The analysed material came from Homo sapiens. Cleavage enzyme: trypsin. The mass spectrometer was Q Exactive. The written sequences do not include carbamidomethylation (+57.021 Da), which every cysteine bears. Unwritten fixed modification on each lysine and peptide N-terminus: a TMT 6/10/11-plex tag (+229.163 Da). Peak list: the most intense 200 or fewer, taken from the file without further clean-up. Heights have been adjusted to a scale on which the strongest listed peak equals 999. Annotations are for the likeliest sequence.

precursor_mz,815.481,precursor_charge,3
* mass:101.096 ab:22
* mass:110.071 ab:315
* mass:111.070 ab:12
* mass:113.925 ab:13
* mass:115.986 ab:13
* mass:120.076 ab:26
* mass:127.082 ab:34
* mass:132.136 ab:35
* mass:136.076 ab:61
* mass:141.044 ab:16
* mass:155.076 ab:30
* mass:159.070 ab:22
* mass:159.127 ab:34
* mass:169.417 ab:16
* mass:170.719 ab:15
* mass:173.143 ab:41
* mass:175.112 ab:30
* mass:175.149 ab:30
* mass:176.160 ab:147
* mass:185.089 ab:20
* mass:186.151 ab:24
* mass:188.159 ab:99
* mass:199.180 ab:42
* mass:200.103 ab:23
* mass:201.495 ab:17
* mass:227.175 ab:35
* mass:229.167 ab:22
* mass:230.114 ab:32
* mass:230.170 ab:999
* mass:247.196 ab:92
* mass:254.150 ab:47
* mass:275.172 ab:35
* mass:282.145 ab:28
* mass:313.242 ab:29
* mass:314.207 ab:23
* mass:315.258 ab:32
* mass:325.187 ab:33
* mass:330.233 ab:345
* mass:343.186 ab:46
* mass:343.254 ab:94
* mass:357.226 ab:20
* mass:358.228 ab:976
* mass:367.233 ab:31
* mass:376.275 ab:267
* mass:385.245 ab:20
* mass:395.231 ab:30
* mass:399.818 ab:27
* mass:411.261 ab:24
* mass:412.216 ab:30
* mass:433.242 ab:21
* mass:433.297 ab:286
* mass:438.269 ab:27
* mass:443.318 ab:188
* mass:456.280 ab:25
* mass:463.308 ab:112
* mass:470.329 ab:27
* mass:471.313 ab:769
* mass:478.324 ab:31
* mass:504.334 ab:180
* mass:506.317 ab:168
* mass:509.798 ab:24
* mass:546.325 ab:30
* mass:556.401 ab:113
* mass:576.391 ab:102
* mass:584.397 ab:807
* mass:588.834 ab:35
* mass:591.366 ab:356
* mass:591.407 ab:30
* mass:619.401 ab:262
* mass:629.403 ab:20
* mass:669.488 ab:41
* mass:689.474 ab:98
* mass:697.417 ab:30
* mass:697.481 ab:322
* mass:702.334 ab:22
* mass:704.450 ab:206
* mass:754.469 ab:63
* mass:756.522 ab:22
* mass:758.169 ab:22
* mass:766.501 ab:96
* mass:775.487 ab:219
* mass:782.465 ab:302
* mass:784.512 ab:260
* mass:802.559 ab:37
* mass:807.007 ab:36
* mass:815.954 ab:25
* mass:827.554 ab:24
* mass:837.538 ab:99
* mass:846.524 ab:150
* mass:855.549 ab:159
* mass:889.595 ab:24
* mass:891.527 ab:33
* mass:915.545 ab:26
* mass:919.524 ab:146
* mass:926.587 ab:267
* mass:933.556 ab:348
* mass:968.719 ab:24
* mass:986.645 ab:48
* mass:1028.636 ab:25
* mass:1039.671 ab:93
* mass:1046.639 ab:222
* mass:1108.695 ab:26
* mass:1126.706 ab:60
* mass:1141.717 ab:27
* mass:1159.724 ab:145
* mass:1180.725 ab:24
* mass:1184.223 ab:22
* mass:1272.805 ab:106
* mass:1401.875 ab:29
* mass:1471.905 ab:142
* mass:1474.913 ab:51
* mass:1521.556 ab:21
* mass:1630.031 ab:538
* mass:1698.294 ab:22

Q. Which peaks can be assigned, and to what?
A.
immonium H: 110.071
immonium Y: 136.076
whole tag: 230.170
a1: 315.258
b1: 343.254
y1: 376.275
y2: 463.308
a2: 478.324
b2: 506.317
b6++: 509.798
y3: 576.391
b8++: 588.834
a3: 591.407
b3: 619.401
y4: 689.474
a4: 754.469
b4: 782.465
y5: 802.559
y6: 889.595
a5: 891.527
b5: 919.524
y7: 986.645

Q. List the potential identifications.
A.
1) LYIYHVTGQGPPSLLLSK (0.99)